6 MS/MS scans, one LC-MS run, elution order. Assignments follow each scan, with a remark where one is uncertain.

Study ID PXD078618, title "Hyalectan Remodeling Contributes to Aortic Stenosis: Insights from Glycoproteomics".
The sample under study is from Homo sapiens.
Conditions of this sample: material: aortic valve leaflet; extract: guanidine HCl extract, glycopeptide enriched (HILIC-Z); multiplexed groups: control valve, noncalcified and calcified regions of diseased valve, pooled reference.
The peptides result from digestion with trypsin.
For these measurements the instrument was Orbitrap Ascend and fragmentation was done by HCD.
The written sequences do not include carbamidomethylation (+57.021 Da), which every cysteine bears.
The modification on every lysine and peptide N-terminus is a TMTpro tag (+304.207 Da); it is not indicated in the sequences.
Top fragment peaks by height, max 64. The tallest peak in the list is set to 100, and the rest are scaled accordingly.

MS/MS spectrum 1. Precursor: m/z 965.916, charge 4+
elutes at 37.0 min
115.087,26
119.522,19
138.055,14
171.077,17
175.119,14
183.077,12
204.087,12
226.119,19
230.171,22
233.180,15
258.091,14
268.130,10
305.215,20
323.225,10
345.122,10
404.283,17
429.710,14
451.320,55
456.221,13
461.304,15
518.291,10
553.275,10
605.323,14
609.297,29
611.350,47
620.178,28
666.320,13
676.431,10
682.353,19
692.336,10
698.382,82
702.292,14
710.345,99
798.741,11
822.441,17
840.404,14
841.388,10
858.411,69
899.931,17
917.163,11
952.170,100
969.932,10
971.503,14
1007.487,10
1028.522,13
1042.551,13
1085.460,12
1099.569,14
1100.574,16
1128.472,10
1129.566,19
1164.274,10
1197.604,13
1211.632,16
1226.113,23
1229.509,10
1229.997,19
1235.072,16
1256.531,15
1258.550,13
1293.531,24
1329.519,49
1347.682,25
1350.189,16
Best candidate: SGCTPCSCDPQGAVRDDCEQM(+15.99)TGLCSCK (confidence 60%) or SGCTPCSCDP(+15.99)QGAVRDDCEQMTGLCSCK (confidence 30%)
Too few site-determining ions to place the modification firmly.
Assignments, assuming the first:
115.087,26 = ?
119.522,19 = ?
138.055,14 = ?
171.077,17 = ?
175.119,14 = ?
183.077,12 = ?
204.087,12 = ?
226.119,19 = ?
230.171,22 = ?
233.180,15 = ?
258.091,14 = ?
268.130,10 = ?
305.215,20 = cleaved tag
323.225,10 = ?
345.122,10 = internal-PCS
404.283,17 = ?
429.710,14 = y4^2
451.320,55 = y1
456.221,13 = ?
461.304,15 = ?
518.291,10 = ?
553.275,10 = ?
605.323,14 = ?
609.297,29 = b3
611.350,47 = y2
620.178,28 = internal-PCSCD
666.320,13 = ?
676.431,10 = ?
682.353,19 = a4
692.336,10 = b4-H2O
698.382,82 = y3
702.292,14 = ?
710.345,99 = b4
798.741,11 = ?
822.441,17 = ?
840.404,14 = y4-H2O
841.388,10 = y4-NH3
858.411,69 = y4
899.931,17 = ?
917.163,11 = ?
952.170,100 = ?
969.932,10 = ?
971.503,14 = y5
1007.487,10 = ?
1028.522,13 = y6
1042.551,13 = ?
1085.460,12 = ?
1099.569,14 = ?
1100.574,16 = ?
1128.472,10 = ?
1129.566,19 = y7
1164.274,10 = ?
1197.604,13 = ?
1211.632,16 = ?
1226.113,23 = ?
1229.509,10 = ?
1229.997,19 = ?
1235.072,16 = ?
1256.531,15 = ?
1258.550,13 = ?
1293.531,24 = ?
1329.519,49 = b9
1347.682,25 = ?
1350.189,16 = ?

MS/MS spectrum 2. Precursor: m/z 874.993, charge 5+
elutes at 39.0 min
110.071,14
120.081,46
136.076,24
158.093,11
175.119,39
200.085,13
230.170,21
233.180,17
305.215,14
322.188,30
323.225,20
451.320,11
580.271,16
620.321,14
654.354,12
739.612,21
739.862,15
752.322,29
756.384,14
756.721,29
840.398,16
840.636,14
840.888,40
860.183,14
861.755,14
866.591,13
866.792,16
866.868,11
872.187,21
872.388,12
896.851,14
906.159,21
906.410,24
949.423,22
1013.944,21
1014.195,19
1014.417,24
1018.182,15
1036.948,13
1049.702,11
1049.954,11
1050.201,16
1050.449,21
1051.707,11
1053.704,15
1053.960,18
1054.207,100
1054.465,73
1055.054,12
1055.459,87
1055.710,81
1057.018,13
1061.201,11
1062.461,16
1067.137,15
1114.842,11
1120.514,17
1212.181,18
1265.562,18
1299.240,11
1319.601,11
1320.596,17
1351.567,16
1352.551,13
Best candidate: CDGDFDCEDRTDEANCPTKRPEEVCGPTQFR selected as M+1 (confidence 30%) or CDGDFDCEDRTDEANCPTKRPEEVCGPTQ(+0.98)FR (confidence 15%) or CDGDFDCEDRTDEAN(+0.98)CPTKRPEEVCGPTQFR (confidence 10%)
Assignments, assuming the first:
110.071,14 = ?
120.081,46 = immonium F
136.076,24 = ?
158.093,11 = y1-NH3
175.119,39 = y1
200.085,13 = ?
230.170,21 = ?
233.180,17 = ?
305.215,14 = cleaved tag
322.188,30 = y2
323.225,20 = ?
451.320,11 = ?
580.271,16 = b2
620.321,14 = ?
654.354,12 = ?
739.612,21 = ?
739.862,15 = ?
752.322,29 = b4
756.384,14 = ?
756.721,29 = ?
840.398,16 = ?
840.636,14 = ?
840.888,40 = ?
860.183,14 = ?
861.755,14 = ?
866.591,13 = ?
866.792,16 = ?
866.868,11 = ?
872.187,21 = ?
872.388,12 = ?
896.851,14 = ?
906.159,21 = ?
906.410,24 = ?
949.423,22 = ?
1013.944,21 = ?
1014.195,19 = ?
1014.417,24 = b6
1018.182,15 = ?
1036.948,13 = ?
1049.702,11 = ?
1049.954,11 = ?
1050.201,16 = ?
1050.449,21 = ?
1051.707,11 = ?
1053.704,15 = ?
1053.960,18 = ?
1054.207,100 = ?
1054.465,73 = ?
1055.054,12 = ?
1055.459,87 = ?
1055.710,81 = ?
1057.018,13 = ?
1061.201,11 = ?
1062.461,16 = ?
1067.137,15 = ?
1114.842,11 = ?
1120.514,17 = ?
1212.181,18 = ?
1265.562,18 = ?
1299.240,11 = ?
1319.601,11 = y11
1320.596,17 = y11+i
1351.567,16 = ?
1352.551,13 = ?

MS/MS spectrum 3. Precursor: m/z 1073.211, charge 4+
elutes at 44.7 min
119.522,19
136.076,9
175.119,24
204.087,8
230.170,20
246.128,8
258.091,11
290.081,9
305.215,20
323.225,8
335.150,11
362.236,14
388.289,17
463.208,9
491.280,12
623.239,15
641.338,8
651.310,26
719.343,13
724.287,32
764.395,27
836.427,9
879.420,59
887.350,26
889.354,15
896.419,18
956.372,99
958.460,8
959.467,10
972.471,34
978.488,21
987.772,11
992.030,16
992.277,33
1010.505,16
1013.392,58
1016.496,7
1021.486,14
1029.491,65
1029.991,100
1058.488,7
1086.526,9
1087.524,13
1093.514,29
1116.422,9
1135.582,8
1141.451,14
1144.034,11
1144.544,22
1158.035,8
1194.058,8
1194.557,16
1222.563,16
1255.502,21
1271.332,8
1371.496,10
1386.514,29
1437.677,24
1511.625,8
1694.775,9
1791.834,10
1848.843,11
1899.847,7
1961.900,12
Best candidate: GECIDVDECEKNPCAGGECINN(+0.98)QGSYTCQCR (confidence 40%) or GECIDVDECEKNPCAGGECIN(+0.98)NQGSYTCQCR (confidence 30%) or GECIDVDECEKNPCAGGECINNQGSYTCQCR selected as M+1 (confidence 10%)
A deamidated peptide is hard to tell from a heavier isotope of the unmodified one.
Assignments, assuming the first:
119.522,19 = ?
136.076,9 = immonium Y
175.119,24 = y1
204.087,8 = ?
230.170,20 = ?
246.128,8 = ?
258.091,11 = internal-PC
290.081,9 = internal-EC
305.215,20 = cleaved tag
323.225,8 = ?
335.150,11 = y2
362.236,14 = b1
388.289,17 = ?
463.208,9 = y3
491.280,12 = b2
623.239,15 = y4
641.338,8 = ?
651.310,26 = b3
719.343,13 = ?
724.287,32 = y5
764.395,27 = b4
836.427,9 = internal-CEKN
879.420,59 = b5
887.350,26 = y6
889.354,15 = ?
896.419,18 = ?
956.372,99 = y7-H2O
958.460,8 = ?
959.467,10 = ?
972.471,34 = b11^2
978.488,21 = b6
987.772,11 = ?
992.030,16 = ?
992.277,33 = ?
1010.505,16 = ?
1013.392,58 = y8-H2O
1016.496,7 = ?
1021.486,14 = ?
1029.491,65 = b12^2
1029.991,100 = b12^2+i
1058.488,7 = ?
1086.526,9 = ?
1087.524,13 = ?
1093.514,29 = b7
1116.422,9 = ?
1135.582,8 = ?
1141.451,14 = y9-H2O
1144.034,11 = ?
1144.544,22 = ?
1158.035,8 = b14^2
1194.058,8 = ?
1194.557,16 = a8
1222.563,16 = b8
1255.502,21 = ?
1271.332,8 = ?
1371.496,10 = y11-NH3
1386.514,29 = ?
1437.677,24 = ?
1511.625,8 = b10
1694.775,9 = ?
1791.834,10 = ?
1848.843,11 = ?
1899.847,7 = ?
1961.900,12 = ?

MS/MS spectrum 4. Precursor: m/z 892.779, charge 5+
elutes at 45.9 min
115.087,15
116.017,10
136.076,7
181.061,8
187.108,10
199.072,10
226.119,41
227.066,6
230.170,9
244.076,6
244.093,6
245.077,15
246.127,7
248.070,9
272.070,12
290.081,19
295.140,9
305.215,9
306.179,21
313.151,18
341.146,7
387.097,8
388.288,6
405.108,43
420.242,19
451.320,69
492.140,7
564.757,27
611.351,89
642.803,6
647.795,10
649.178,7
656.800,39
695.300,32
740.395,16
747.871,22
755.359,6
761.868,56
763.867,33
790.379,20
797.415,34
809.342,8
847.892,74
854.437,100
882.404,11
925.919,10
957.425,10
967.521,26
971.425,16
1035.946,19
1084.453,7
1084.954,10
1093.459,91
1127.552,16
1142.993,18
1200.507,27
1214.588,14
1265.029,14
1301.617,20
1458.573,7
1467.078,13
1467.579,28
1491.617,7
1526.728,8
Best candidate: DCDGGYRPSPLGDSCEDVDECEDPQSSCLGGECK selected as M+1 (confidence 99%)
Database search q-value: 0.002
Assignments:
115.087,15 = ?
116.017,10 = ?
136.076,7 = immonium Y
181.061,8 = ?
187.108,10 = ?
199.072,10 = ?
226.119,41 = internal-PQ
227.066,6 = internal-ED-H2O
230.170,9 = ?
244.076,6 = ?
244.093,6 = internal-GGE
245.077,15 = internal-ED
246.127,7 = ?
248.070,9 = internal-SC
272.070,12 = internal-CE-H2O
290.081,19 = internal-CE
295.140,9 = internal-PQS-H2O
305.215,9 = cleaved tag
306.179,21 = y2^2
313.151,18 = internal-PQS
341.146,7 = internal-DPQ
387.097,8 = internal-CED-H2O
388.288,6 = ?
405.108,43 = internal-CED
420.242,19 = b1
451.320,69 = y1
492.140,7 = internal-DSCE
564.757,27 = b7^2
611.351,89 = y2
642.803,6 = y9-NH3^2
647.795,10 = b9-H2O^2
649.178,7 = ?
656.800,39 = b9^2
695.300,32 = b3
740.395,16 = y3
747.871,22 = ?
755.359,6 = y11-NH3^2
761.868,56 = b11^2
763.867,33 = y11^2
790.379,20 = b12^2
797.415,34 = y4
809.342,8 = b5
847.892,74 = b13^2
854.437,100 = y5
882.404,11 = b14-H2O^2
925.919,10 = ?
957.425,10 = ?
967.521,26 = y6
971.425,16 = b15^2
1035.946,19 = b16^2
1084.453,7 = b17-H2O^2
1084.954,10 = b17-NH3^2
1093.459,91 = b17^2
1127.552,16 = y7
1142.993,18 = b18^2
1200.507,27 = b19^2
1214.588,14 = y8
1265.029,14 = b20^2
1301.617,20 = y9
1458.573,7 = b23-NH3^2
1467.078,13 = b23^2
1467.579,28 = b23^2+i
1491.617,7 = ?
1526.728,8 = y11

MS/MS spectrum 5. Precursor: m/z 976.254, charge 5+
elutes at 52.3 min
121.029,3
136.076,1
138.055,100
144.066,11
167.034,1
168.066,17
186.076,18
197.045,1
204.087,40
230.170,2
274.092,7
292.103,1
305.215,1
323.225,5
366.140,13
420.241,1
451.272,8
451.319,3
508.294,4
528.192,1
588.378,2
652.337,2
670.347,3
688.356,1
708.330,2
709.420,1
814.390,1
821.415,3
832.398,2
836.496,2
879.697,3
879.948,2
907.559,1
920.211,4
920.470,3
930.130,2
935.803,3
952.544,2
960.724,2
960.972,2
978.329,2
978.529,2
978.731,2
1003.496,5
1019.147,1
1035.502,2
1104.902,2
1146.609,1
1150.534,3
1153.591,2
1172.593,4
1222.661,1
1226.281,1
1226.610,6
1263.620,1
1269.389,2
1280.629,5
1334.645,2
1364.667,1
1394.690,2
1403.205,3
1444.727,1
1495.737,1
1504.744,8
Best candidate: DQCIVDDITYNVN(+0.98)DTFHKRHEEGHMLNCTCFGQGR selected as M+1 (confidence 35%) or DQCIVDDITYN(+0.98)VNDTFHKRHEEGHMLNCTCFGQGR selected as M+1 (confidence 30%) or DQCIVDDITYNVNDTFHKRHEEGHMLN(+0.98)CTCFGQGR selected as M+1 (confidence 10%) or DQCIVDDITYNVNDTFHKRHEEGHMLNCTCFGQGR selected as M+2 (confidence 10%)
A deamidated peptide is hard to tell from a heavier isotope of the unmodified one.
Assignments, assuming the first:
121.029,3 = ?
136.076,1 = immonium Y
138.055,100 = ?
144.066,11 = ?
167.034,1 = ?
168.066,17 = ?
186.076,18 = ?
197.045,1 = ?
204.087,40 = ?
230.170,2 = ?
274.092,7 = ?
292.103,1 = ?
305.215,1 = cleaved tag
323.225,5 = ?
366.140,13 = ?
420.241,1 = b1
451.272,8 = ?
451.319,3 = ?
508.294,4 = ?
528.192,1 = ?
588.378,2 = ?
652.337,2 = ?
670.347,3 = ?
688.356,1 = ?
708.330,2 = b3
709.420,1 = ?
814.390,1 = ?
821.415,3 = b4
832.398,2 = ?
836.496,2 = ?
879.697,3 = ?
879.948,2 = ?
907.559,1 = ?
920.211,4 = ?
920.470,3 = ?
930.130,2 = b18^3
935.803,3 = ?
952.544,2 = ?
960.724,2 = ?
960.972,2 = ?
978.329,2 = ?
978.529,2 = ?
978.731,2 = ?
1003.496,5 = ?
1019.147,1 = ?
1035.502,2 = b6
1104.902,2 = ?
1146.609,1 = ?
1150.534,3 = b7
1153.591,2 = ?
1172.593,4 = ?
1222.661,1 = ?
1226.281,1 = ?
1226.610,6 = ?
1263.620,1 = b8
1269.389,2 = ?
1280.629,5 = ?
1334.645,2 = ?
1364.667,1 = b9
1394.690,2 = b18^2
1403.205,3 = ?
1444.727,1 = ?
1495.737,1 = ?
1504.744,8 = ?

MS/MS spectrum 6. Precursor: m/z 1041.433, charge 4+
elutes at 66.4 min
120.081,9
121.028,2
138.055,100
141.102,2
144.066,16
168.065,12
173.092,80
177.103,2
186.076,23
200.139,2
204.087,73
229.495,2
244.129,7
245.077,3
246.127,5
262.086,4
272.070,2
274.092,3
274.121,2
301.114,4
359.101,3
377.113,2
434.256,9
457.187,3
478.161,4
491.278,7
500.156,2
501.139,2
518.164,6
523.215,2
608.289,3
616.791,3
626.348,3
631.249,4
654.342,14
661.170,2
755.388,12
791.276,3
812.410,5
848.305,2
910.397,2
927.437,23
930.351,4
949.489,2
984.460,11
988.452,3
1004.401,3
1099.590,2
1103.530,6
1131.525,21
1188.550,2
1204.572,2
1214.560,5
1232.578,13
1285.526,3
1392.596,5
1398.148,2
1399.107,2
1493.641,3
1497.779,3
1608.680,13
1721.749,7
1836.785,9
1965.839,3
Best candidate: EGYTGDGFTCTDLDECSENLNLCGNGQCLNAPGGY (confidence 90%)
Assignments:
120.081,9 = immonium F
121.028,2 = ?
138.055,100 = ?
141.102,2 = ?
144.066,16 = ?
168.065,12 = ?
173.092,80 = ?
177.103,2 = ?
186.076,23 = ?
200.139,2 = ?
204.087,73 = ?
229.495,2 = ?
244.129,7 = ?
245.077,3 = ?
246.127,5 = ?
262.086,4 = ?
272.070,2 = ?
274.092,3 = ?
274.121,2 = ?
301.114,4 = ?
359.101,3 = internal-CTD-H2O
377.113,2 = internal-CTD
434.256,9 = b1
457.187,3 = ?
478.161,4 = internal-TCTD
491.278,7 = b2
500.156,2 = ?
501.139,2 = ?
518.164,6 = ?
523.215,2 = ?
608.289,3 = ?
616.791,3 = ?
626.348,3 = a3
631.249,4 = ?
654.342,14 = b3
661.170,2 = ?
755.388,12 = b4
791.276,3 = ?
812.410,5 = b5
848.305,2 = ?
910.397,2 = ?
927.437,23 = b6
930.351,4 = ?
949.489,2 = ?
984.460,11 = b7
988.452,3 = ?
1004.401,3 = ?
1099.590,2 = ?
1103.530,6 = a8
1131.525,21 = b8
1188.550,2 = ?
1204.572,2 = a9
1214.560,5 = b9-H2O
1232.578,13 = b9
1285.526,3 = ?
1392.596,5 = b10
1398.148,2 = ?
1399.107,2 = ?
1493.641,3 = b11
1497.779,3 = ?
1608.680,13 = b12
1721.749,7 = b13
1836.785,9 = b14
1965.839,3 = b15